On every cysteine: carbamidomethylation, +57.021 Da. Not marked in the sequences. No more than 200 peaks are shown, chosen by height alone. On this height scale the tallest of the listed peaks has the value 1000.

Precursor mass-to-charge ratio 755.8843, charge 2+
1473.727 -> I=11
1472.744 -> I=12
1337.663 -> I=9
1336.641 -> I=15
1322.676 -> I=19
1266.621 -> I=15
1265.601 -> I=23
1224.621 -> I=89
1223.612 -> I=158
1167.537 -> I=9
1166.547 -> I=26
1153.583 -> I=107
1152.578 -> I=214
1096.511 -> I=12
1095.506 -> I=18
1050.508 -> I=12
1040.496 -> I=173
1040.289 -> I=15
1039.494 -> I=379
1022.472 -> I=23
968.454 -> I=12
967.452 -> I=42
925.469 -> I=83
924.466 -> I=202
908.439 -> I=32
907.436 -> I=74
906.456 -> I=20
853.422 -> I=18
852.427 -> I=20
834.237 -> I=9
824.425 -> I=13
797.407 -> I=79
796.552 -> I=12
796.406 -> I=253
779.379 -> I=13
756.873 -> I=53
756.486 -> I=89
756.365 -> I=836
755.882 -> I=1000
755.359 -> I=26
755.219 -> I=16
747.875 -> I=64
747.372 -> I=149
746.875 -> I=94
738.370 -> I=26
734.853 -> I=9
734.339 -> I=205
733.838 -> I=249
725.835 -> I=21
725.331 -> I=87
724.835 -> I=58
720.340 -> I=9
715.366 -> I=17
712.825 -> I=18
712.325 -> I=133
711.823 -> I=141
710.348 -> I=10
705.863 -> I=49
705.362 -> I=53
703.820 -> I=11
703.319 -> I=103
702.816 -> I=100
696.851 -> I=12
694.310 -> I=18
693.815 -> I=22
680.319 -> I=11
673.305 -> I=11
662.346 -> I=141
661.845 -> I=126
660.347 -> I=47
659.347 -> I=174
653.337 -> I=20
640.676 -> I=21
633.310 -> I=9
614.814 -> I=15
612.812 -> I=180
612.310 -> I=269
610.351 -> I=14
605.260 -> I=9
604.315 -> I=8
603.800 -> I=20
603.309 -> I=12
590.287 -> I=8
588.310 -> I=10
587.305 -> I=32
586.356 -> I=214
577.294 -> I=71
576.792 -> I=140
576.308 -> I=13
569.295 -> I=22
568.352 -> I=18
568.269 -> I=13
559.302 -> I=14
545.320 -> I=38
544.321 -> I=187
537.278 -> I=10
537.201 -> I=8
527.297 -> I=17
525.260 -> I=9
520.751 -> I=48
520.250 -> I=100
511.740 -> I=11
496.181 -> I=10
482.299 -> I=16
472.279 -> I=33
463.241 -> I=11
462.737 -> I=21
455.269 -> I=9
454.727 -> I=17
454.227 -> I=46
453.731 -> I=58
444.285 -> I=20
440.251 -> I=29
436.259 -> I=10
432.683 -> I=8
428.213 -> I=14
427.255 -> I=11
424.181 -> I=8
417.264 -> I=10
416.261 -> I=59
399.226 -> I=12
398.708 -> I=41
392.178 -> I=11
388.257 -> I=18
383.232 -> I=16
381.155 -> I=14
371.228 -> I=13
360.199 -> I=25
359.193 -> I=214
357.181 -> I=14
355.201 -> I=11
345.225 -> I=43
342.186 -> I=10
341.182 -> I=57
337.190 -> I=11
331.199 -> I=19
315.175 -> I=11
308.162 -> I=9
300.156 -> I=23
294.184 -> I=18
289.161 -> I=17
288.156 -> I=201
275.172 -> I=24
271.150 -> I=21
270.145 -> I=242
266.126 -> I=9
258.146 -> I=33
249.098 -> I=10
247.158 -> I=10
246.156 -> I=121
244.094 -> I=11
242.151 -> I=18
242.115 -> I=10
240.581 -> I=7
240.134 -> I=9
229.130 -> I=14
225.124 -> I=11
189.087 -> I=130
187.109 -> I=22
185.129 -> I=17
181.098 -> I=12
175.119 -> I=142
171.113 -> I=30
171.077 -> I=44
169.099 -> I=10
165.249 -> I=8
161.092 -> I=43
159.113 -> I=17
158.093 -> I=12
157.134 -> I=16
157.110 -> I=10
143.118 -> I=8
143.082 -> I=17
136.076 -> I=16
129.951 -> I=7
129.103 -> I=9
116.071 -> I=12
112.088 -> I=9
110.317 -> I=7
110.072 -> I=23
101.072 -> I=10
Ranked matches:
  TSVALDQHDQAVAR	0.99
PTMs: none
Cleavages seen: 13 of 13
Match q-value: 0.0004
Source protein: DUF4148 domain-containing protein (C7S16_4236, A0AAW9CM06)
Position in protein: 77-90
Order taken from the database: none
Annotated peaks: [(175.119, "y1 +R"), (246.156, "y2 +A"), (345.225, "y3 +V"), (416.261, "y4 +A"), (544.321, "y5 +Q"), (659.347, "y6 +D"), (796.406, "y7 +H"), (398.708, "y7++"), (924.466, "y8 +Q"), (462.737, "y8++"), (1039.494, "y9 +D"), (520.250, "y9++"), (1152.578, "y10 +L"), (576.792, "y10++"), (1223.612, "y11 +A"), (612.310, "y11++"), (1322.676, "y12 +V"), (661.845, "y12++"), (705.362, "y13++ +S"), (189.087, "b2 +TS"), (288.156, "b3 +V"), (359.193, "b4 +A"), (472.279, "b5 +L"), (587.305, "b6 +D"), (715.366, "b7 +Q"), (852.427, "b8 +H"), (967.452, "b9 +D"), (1095.506, "b10 +Q"), (1166.547, "b11 +A"), (633.310, "b12++ +V"), (1336.641, "b13 +A"), (157.110, "y1-H2O"), (158.093, "y1-NH3"), (229.130, "y2-NH3"), (527.297, "y5-NH3"), (779.379, "y7-NH3"), (906.456, "y8-H2O"), (907.436, "y8-NH3"), (453.731, "y8-H2O++"), (454.227, "y8-NH3++"), (1022.472, "y9-NH3"), (511.740, "y9-NH3++"), (603.309, "y11-H2O++"), (603.800, "y11-NH3++"), (653.337, "y12-NH3++"), (696.851, "y13-NH3++"), (171.077, "b2-H2O"), (270.145, "b3-H2O"), (341.182, "b4-H2O"), (569.295, "b6-H2O"), (161.092, "a2"), (331.199, "a4"), (444.285, "a5"), (824.425, "a8"), (746.875, "precursor-H2O++"), (747.372, "precursor-NH3++"), (755.882, "precursor++"), (143.118, "int VA-CO"), (157.134, "int AL-CO"), (159.113, "int SV-CO"), (169.099, "int SV-H2O"), (171.113, "int VA"), (185.129, "int AL"), (187.109, "int SV"), (240.134, "int SVA-H2O"), (242.151, "int AVA"), (244.094, "int DQ"), (258.146, "int SVA"), (266.126, "int QH"), (300.156, "int ALD"), (371.228, "int SVAL"), (381.155, "int DQH"), (399.226, "int VALD"), (428.213, "int ALDQ"), (496.181, "int DQHD"), (101.072, "Q immonium"), (110.072, "H immonium"), (112.088, "R-NH3 immonium"), (247.158, "y2 13C"), (271.150, "b3-H2O 13C"), (289.161, "b3 13C"), (342.186, "b4-H2O 13C"), (360.199, "b4 13C"), (417.264, "y4 13C"), (454.727, "y8-NH3++ 13C"), (463.241, "y8++ 13C"), (520.751, "y9++ 13C"), (545.320, "y5 13C"), (577.294, "y10++ 13C"), (588.310, "b6 13C"), (612.812, "y11++ 13C"), (660.347, "y6 13C"), (662.346, "y12++ 13C"), (705.863, "y13++ 13C"), (747.875, "precursor-NH3++ 13C"), (797.407, "y7 13C"), (908.439, "y8-NH3 13C"), (925.469, "y8 13C"), (968.454, "b9 13C"), (1040.496, "y9 13C"), (1096.511, "b10 13C"), (1153.583, "y10 13C"), (1224.621, "y11 13C")]

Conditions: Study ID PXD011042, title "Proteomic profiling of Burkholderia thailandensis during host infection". The study's record names Homo sapiens and Burkholderia thailandensis. Conditions of this sample: extract: total lysate (input); fraction: gel band 10. For digestion, trypsin was used. The mass spectrometer was Q Exactive.